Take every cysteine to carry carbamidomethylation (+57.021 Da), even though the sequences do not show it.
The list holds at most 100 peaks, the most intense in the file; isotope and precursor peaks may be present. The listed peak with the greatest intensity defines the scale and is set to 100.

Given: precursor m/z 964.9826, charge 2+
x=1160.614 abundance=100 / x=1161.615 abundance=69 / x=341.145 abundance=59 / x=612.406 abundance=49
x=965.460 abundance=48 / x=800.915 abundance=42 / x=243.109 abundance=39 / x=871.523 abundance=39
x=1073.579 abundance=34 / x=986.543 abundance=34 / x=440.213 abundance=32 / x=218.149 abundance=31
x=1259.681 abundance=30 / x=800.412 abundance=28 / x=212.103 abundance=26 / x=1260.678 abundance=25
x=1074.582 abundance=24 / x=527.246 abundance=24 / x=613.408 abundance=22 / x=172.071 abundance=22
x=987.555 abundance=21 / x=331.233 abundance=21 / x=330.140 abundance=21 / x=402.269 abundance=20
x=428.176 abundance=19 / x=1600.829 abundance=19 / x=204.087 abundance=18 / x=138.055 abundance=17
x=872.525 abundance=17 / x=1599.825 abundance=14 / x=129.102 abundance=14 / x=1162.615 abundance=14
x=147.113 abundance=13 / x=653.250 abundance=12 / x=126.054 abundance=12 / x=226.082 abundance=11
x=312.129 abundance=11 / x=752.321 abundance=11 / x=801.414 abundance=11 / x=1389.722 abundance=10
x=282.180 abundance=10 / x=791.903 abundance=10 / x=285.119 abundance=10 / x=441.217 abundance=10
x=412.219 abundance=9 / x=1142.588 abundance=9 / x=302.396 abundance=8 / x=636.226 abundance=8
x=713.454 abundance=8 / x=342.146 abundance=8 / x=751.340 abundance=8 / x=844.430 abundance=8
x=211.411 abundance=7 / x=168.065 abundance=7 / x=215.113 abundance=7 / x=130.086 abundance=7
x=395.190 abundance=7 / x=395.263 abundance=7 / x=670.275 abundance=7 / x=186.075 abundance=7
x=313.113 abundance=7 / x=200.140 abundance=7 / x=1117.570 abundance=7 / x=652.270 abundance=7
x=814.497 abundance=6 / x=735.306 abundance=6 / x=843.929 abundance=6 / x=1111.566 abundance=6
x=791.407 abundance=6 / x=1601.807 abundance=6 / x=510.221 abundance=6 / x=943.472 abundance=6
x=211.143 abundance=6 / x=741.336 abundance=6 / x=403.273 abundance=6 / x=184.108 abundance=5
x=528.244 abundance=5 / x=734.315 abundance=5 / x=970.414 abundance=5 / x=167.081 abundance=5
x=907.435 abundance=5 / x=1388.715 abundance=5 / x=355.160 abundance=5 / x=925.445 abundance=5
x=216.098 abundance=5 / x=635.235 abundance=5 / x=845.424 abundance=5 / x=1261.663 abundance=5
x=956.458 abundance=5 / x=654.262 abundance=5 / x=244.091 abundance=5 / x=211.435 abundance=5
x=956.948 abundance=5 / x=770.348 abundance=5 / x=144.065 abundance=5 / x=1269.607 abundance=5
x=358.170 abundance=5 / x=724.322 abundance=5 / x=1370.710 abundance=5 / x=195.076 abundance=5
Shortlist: {"NGASPNEVSSN[Deamidated]GTTPLAIAK": "almost certain, 99%"}
Modifications: deamidation on N11
Formula: C80H133N23O32
Calculated mass: 1927.9487 Da
Precursor mass error: +1.0 ppm
Explained intensity: 80%
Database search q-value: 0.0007
Measured neutral mass: 1927.951 Da
Matched peaks: 129.10 = y1-H2O+, 130.09 = y1-NH3+, 147.11 = y1+, 172.07 = b2+, 184.11 = PN-CO internal, 200.14 = y2-H2O+, 211.14 = PL internal, 212.10 = PN internal, 215.11 = a3+, 216.10 = GAS internal, 218.15 = y2+, 226.08 = b3-NH3+, 243.11 = b3+, 244.09 = NE internal, 282.18 = PLA internal, 312.13 = b4-H2O+, 313.11 = b4-NH3+, 330.14 = b4+, 331.23 = y3+, 341.15 = PNE internal, 342.15 = PNE internal isotope, 395.26 = PLAI internal, 402.27 = y4+, 403.27 = y4+ isotope, 428.18 = SPNE internal, 440.21 = PNEV internal, 441.22 = PNEV internal isotope, 527.25 = PNEVS internal, 528.24 = PNEVS internal isotope, 612.41 = y6+, 613.41 = y6+ isotope, 652.27 = b7-H2O+, 653.25 = b7-NH3+, 654.26 = b7-NH3+ isotope, 670.28 = b7+, 713.45 = y7+, 751.34 = b8-H2O+, 752.32 = b8-NH3+, 791.41 = y16-H2O++, 791.90 = y16-NH3++, 800.41 = y16++, 800.92 = y16++ isotope, 801.41 = y16++ 2nd isotope, 814.50 = y8+, 843.93 = y17++, 844.43 = y17++ isotope, 871.52 = y9+, 872.53 = y9+ isotope, 956.46 = prec-NH3++, 956.95 = prec-NH3++ isotope, 986.54 = y10+, 987.56 = y10+ isotope, 1073.58 = y11+, 1074.58 = y11+ isotope, 1160.61 = y12+, 1161.62 = y12+ isotope, 1162.62 = y12+ 2nd isotope, 1259.68 = y13+, 1260.68 = y13+ isotope, 1261.66 = y13+ 2nd isotope, 1370.71 = y14-H2O+, 1388.72 = y14+, 1599.83 = y16+, 1600.83 = y16+ isotope, 1601.81 = y16+ 2nd isotope

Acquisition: Species listed for the study: Mus musculus and Rattus norvegicus. Multi-epitope affinity purifications with many antibodies against synaptic proteins, using solubilized mouse brain membranes, were analysed by label-free MS to map trans-synaptic protein networks; IgG and target-knockout APs serve as negative controls. Knockdown of the tetraspanin T178B in cultured neurons tested its role in the Neurexin-T178-PTPR core module. Recorded for this sample: material: brain membrane fraction; treatment: none (input membranes); method: Q Exactive HF-X, HCD top25. Protein digestion was performed with trypsin. The technique used to fragment the peptides was HCD.